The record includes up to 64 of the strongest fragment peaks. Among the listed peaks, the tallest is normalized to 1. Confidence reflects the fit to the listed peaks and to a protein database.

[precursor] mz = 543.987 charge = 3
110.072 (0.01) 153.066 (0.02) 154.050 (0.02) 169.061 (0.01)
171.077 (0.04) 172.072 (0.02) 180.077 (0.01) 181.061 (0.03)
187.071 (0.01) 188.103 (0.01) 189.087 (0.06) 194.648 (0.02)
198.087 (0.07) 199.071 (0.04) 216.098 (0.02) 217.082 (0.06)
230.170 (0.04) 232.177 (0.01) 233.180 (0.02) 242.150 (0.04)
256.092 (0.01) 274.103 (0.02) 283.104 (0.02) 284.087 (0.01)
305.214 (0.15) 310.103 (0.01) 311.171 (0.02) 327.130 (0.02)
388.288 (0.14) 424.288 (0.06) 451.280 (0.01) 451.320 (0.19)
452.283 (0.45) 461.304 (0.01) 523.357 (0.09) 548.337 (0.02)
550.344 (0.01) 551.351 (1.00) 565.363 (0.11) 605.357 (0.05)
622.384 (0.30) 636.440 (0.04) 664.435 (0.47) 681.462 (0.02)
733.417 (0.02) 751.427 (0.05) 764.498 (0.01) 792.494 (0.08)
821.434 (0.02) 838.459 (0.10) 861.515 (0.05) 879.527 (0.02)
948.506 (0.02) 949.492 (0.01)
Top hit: (tmtpro)-FVIQSEGNK(tmtpro)
Reliability: 0.99
Elemental formula: C61[13C]14H122N14[15N]4O21
Calculated monoisotopic mass: 1628.9383 Da
Matched intensity: 88%
Bonds covered: 8 of 8
Protein match: Myosin-binding protein C, cardiac-type-like (LOC103067958, A0A9F2R9T7)
Location: 55-63
Precursor neutral mass: 1628.939 Da
Residues the ladder does not order: none
Fragment assignments: 451.320 y1; 565.363 y2; 622.384 y3; 751.427 y4; 838.459 y5; 452.283 b1; 551.351 b2; 664.435 b3; 792.494 b4; 879.527 b5; 548.337 y2-NH3; 605.357 y3-NH3; 733.417 y4-H2O; 821.434 y5-NH3; 948.506 y6-H2O; 949.492 y6-NH3; 861.515 b5-H2O; 424.288 a1; 523.357 a2; 636.440 a3; 764.498 a4; 169.061 int. EG-H2O; 172.072 int. GN; 187.071 int. EG; 188.103 int. QS-CO; 189.087 int. SE-CO; 198.087 int. QS-H2O; 199.071 int. SE-H2O; 216.098 int. QS; 217.082 int. SE; 242.150 int. IQ; 256.092 int. SEG-H2O; 274.103 int. SEG; 305.214 whole tag

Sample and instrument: The sample was prepared from Python bivittatus. Recorded for this sample: material: heart ventricle tissue; mixed: pooled feeding timepoints (TMT multiplex). The peptides result from digestion with trypsin. Instrument: Q Exactive HF-X. Charge deconvolution was applied to those fragments whose charge was readable.